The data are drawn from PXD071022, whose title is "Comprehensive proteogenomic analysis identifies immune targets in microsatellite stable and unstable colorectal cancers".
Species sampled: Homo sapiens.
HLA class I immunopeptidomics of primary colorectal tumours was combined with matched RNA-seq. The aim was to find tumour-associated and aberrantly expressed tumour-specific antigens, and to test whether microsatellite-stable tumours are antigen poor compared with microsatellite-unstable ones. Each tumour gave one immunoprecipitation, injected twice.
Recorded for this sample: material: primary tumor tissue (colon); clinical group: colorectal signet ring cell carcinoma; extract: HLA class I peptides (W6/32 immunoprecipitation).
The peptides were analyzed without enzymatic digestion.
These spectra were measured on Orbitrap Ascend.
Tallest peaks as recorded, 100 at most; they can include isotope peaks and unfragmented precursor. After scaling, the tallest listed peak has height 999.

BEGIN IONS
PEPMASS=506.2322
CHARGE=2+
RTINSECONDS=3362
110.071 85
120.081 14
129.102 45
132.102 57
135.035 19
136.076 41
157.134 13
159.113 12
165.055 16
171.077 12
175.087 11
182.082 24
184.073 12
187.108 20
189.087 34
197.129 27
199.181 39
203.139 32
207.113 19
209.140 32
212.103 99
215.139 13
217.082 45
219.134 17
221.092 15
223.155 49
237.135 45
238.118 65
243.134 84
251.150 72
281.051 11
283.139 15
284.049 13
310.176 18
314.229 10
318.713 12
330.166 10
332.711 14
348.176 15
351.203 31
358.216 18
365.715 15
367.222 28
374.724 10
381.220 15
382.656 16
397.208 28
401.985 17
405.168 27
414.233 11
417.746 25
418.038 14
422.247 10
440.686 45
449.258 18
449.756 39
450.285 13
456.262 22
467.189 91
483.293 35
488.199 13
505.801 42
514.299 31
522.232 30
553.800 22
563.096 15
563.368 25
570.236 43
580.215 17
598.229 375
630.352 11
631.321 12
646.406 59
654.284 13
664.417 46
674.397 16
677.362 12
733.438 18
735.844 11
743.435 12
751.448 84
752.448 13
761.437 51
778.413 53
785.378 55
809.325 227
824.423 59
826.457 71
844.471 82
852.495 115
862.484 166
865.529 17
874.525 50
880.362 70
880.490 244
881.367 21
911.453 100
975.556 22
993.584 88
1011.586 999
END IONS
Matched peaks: H immonium (110.071); y1 (132.102); y2 (203.139); a2 (209.140); b2 (237.135); PNA internal (283.139); y4-NH3 (397.208); b7 2+ (405.168); y4 (414.233); b8 2+ (440.686); b4 (467.189); a5 (570.236); b5-H2O (580.215); b5 (598.229); b7 (809.325); b8 (880.362); b8 isotope (881.367)
Hits:
- HVDDMPNAL | very high
Modifications: none | Monoisotopic mass: 1010.4491 Da | Error: +0.7 ppm | Intensity explained: 24% | Bonds covered: 5 of 8 | Order taken from the database: H1-V2, P6-N7
Likely interfering peptide: HLKALTSEL, charge 2, m/z 506.30; its peaks: b2 (251.150); y3 (348.176); b4 (450.285); b5 (563.368); b6 (664.417); b7 (751.448); y7 (761.437); y8 (874.525); b8 (880.490)